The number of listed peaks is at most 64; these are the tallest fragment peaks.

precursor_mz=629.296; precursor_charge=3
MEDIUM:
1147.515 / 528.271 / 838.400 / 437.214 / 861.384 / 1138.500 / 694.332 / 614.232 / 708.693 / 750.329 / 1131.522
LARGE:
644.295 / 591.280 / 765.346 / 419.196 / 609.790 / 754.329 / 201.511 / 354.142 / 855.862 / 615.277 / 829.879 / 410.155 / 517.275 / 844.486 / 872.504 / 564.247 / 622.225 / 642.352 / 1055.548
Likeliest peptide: NIEEILTDHAWC[Carbamidomethyl]EQK (prob. 90%)
Mods: carbamidomethylation on C12 | Monoisotopic mass: 1884.8676 Da | Matched intensity: 31% | Measured neutral mass: 1884.866 Da | Order not shown by the fragments: E3-I5, L6-A10, C12-K15
Peak identities: 564.247 y(4) | 750.329 y(5) | 644.295 y(10) 2+ | 829.879 y(13) 2+ | 591.280 y(14) 3+ | 861.384 b(14)-H2O 2+ | 354.142 int. TDH

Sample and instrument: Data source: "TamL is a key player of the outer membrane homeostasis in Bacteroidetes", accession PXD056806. The sample was prepared from Flavobacterium johnsoniae. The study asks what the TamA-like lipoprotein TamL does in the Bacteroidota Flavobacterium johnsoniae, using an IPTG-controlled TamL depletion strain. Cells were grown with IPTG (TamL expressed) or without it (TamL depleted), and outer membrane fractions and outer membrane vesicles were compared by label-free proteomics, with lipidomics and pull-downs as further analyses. The sample: medium: CYE medium. Proteins were digested with trypsin. Data acquired on timsTOF Pro.